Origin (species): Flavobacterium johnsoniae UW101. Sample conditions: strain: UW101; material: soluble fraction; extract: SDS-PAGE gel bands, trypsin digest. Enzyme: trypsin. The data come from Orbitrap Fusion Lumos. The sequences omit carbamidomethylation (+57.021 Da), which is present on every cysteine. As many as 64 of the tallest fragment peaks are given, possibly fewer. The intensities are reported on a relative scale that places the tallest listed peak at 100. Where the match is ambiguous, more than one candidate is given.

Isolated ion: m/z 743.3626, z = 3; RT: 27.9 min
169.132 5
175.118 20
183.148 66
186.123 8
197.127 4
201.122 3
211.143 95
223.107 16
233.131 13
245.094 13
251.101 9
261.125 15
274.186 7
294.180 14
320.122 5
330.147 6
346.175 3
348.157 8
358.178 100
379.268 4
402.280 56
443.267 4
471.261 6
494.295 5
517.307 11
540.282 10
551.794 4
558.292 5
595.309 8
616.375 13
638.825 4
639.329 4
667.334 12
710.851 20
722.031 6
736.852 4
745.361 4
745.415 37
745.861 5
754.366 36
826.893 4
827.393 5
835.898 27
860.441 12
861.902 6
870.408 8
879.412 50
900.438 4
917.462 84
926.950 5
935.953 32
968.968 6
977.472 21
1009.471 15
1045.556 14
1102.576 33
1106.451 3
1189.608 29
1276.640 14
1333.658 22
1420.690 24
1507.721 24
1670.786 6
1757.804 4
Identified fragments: 175.118 (y1), 183.148 (a2), 186.123 (internal-GK), 201.122 (internal-LS), 211.143 (b2), 223.107 (internal-SY-CO), 233.131 (internal-M[Oxidation]L-CO), 251.101 (internal-SY), 261.125 (internal-M[Oxidation]L), 274.186 (y2), 294.180 (b3-CH4SO), 330.147 (internal-M[Oxidation]LS-H2O), 348.157 (internal-M[Oxidation]LS), 358.178 (b3), 402.280 (y3), 443.267 (a4), 471.261 (b4), 494.295 (b5-CH4SO), 517.307 (y4), 540.282 (b5-H2O), 551.794 (y10 2+), 558.292 (b5), 595.309 (y11 2+), 616.375 (y5), 638.825 (y12 2+), 639.329 (y12 2+ M+1), 667.334 (y13 2+), 710.851 (y14 2+), 722.031 (prec-CH4SO 3+), 745.361 (y15-H2O 2+), 745.415 (y6), 745.861 (y15-H2O 2+ M+1), 754.366 (y15 2+), 826.893 (y16-H2O 2+), 827.393 (y16-H2O 2+ M+1), 835.898 (y16 2+), 860.441 (y7), 870.408 (y17-H2O 2+), 879.412 (y17 2+), 900.438 (y8-NH3), 917.462 (y8), 926.950 (y18-H2O 2+), 935.953 (y18 2+), 977.472 (y19-CH4SO 2+), 1009.471 (y19 2+), 1045.556 (y9), 1102.576 (y10), 1189.608 (y11), 1276.640 (y12), 1333.658 (y13), 1420.690 (y14), 1507.721 (y15), 1670.786 (y16), 1757.804 (y17)
Proposed peptide: [Delta:H(2)C(2)]-IAM[Oxidation]LSYSSGSSGKGDEVDKVR [good, 85%]
Modified residues: an acetaldehyde adduct on the N-terminus and oxidation on M3; Theoretical neutral mass: 2227.0791 Da; From protein: Phosphate acetyltransferase (Fjoh_3529, A5FE25); Position in protein: 570-590; Organism: Flavobacterium johnsoniae; Neutral mass: 2227.066 Da